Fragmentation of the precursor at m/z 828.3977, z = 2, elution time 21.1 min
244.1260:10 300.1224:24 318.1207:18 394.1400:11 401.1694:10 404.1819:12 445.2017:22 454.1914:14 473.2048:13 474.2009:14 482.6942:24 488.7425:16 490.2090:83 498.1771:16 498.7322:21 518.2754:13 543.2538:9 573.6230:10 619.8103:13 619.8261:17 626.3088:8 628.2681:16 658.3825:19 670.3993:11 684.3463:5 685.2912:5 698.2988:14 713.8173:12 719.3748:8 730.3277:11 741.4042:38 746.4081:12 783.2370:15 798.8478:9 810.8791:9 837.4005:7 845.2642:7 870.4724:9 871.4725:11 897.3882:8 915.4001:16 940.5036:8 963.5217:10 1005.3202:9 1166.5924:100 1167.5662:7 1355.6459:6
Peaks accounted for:
741.4042,y(9)
940.5036,y(12) +AGA
1166.5924,y(14) +PE
490.2090,b(5)
915.4001,b(10)
300.1224,b(3)-H2O
401.1694,b(4)-H2O
698.2988,b(7)-H2O
897.3882,b(10)-H2O
Proposed sequence: TDTTAPEAGAPAAAAGGAR (confidence 60%) or another sequence or form (confidence 40%)
Precursor neutral mass: 1654.781 Da

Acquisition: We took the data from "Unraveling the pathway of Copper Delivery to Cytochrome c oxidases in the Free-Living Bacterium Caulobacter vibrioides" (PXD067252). Source organism: Caulobacter vibrioides NA1000. Experimental condition: strain: NA1000; material: whole cells. Proteins were cut into peptides with trypsin. Source instrument: timsTOF Pro.